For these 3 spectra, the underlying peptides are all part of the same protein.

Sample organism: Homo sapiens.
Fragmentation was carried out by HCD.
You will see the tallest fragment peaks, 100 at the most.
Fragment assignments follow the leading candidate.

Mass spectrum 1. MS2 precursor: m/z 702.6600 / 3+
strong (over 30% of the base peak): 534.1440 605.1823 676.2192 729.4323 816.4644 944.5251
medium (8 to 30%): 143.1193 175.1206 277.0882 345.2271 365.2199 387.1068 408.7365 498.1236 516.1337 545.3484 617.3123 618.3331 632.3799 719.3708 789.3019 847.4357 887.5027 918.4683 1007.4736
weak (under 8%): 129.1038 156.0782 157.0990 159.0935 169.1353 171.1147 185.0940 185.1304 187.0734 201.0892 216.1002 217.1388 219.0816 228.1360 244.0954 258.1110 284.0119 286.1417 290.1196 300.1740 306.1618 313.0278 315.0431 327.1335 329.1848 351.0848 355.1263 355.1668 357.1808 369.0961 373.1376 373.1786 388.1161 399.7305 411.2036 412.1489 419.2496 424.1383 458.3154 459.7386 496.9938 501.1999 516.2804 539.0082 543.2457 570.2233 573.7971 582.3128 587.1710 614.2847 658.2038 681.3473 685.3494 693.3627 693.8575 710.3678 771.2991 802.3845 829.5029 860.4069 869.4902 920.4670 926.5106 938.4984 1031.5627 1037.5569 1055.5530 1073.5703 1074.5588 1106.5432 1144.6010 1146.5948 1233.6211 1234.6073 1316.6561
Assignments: 175.1206 [y1+], 216.1002 [internal GAS], 244.0954 [internal GDA], 258.1110 [internal AEG], 286.1417 [internal LGD], 290.1196 [internal M(+15.99)AA], 345.2271 [y3+], 357.1808 [internal ALGD], 365.2199 [y7++], 373.1376 [internal GDAE], 399.7305 [y8-H2O++], 408.7365 [y8++], 458.3154 [y4+], 545.3484 [y5+], 632.3799 [y6+], 729.4323 [y7+], 816.4644 [y8+], 869.4902 [y9-H2O+], 887.5027 [y9+], 926.5106 [y10-H2O+], 944.5251 [y10+], 1055.5530 [y11-H2O+], 1073.5703 [y11+], 1144.6010 [y12+], 1316.6561 [y14+]
Likeliest peptide: EEEM(+15.99)AALGDAEGASPSSLGLR (confident)

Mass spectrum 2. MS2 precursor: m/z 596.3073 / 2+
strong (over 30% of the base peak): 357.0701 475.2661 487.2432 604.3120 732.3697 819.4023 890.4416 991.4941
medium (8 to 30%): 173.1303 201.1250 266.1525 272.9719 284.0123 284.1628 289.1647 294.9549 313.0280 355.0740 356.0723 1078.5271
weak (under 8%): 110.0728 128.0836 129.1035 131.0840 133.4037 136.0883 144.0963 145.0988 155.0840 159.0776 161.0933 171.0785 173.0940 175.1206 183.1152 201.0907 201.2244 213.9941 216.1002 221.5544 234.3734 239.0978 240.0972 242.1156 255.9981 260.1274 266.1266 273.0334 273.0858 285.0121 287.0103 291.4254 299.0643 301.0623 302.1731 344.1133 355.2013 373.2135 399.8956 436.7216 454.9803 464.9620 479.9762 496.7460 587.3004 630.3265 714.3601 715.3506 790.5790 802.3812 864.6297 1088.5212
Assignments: 131.0840 [internal AS-CO], 145.0988 [internal TA-CO], 155.0840 [internal TA-H2O], 159.0776 [internal AS], 173.0940 [internal TA], 173.1303 [a2+], 175.1206 [y1+], 183.1152 [b2-H2O+], 201.1250 [b2+], 216.1002 [internal SQ], 242.1156 [internal STA-H2O], 260.1274 [internal STA], 284.1628 [b3-H2O+], 289.1647 [y2+], 302.1731 [b3+], 355.2013 [b4-H2O+], 373.2135 [b4+], 436.7216 [y8-H2O++], 475.2661 [y4+], 487.2432 [y9-H2O++], 587.3004 [p-H2O++], 604.3120 [y5+], 714.3601 [y6-H2O+], 715.3506 [y6-NH3+], 732.3697 [y6+], 802.3812 [y7-NH3+], 819.4023 [y7+], 890.4416 [y8+], 991.4941 [y9+], 1078.5271 [y10+]
Likeliest peptide: LSTASQESVNR (confident)

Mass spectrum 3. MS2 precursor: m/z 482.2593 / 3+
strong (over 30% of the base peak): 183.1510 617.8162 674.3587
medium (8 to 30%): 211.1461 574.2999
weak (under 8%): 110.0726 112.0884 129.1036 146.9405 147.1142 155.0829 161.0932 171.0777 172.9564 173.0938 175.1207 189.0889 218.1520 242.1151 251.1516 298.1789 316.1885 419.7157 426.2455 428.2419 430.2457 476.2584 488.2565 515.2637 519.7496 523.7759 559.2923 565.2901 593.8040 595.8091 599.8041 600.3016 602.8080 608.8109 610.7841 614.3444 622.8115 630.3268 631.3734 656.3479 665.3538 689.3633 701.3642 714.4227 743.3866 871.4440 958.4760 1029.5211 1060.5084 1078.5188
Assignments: 112.0884 [Imm-R-NH3], 155.0829 [internal TA-H2O], 161.0932 [internal ST-CO], 171.0777 [internal ST-H2O], 173.0938 [internal TA], 175.1207 [y1+], 183.1510 [a2+], 189.0889 [internal ST], 211.1461 [b2+], 298.1789 [b3+], 316.1885 [y5++], 428.2419 [y3-NH3+], 476.2584 [p-H2O+++], 488.2565 [y8++], 515.2637 [y9-NH3++], 523.7759 [y9++], 565.2901 [y10-H2O++], 574.2999 [y10++], 608.8109 [y11-H2O++], 614.3444 [y5-NH3+], 617.8162 [y11++], 631.3734 [y5+], 665.3538 [y12-H2O++], 674.3587 [y12++], 743.3866 [y6-NH3+], 871.4440 [y7-NH3+], 958.4760 [y8-NH3+], 1029.5211 [y9-NH3+]
Likeliest peptide: PLSTASQESVNRR (confident)

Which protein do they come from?
Dynein axonemal assembly factor 8 (DNAAF8, Q8IYS4).

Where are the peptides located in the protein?
PLSTASQESVNRR (185-197), LSTASQESVNR (186-196), EEEMAALGDAEGASPSSLGLR (407-427).

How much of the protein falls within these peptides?
covered=34; length=520 residues; coverage=7%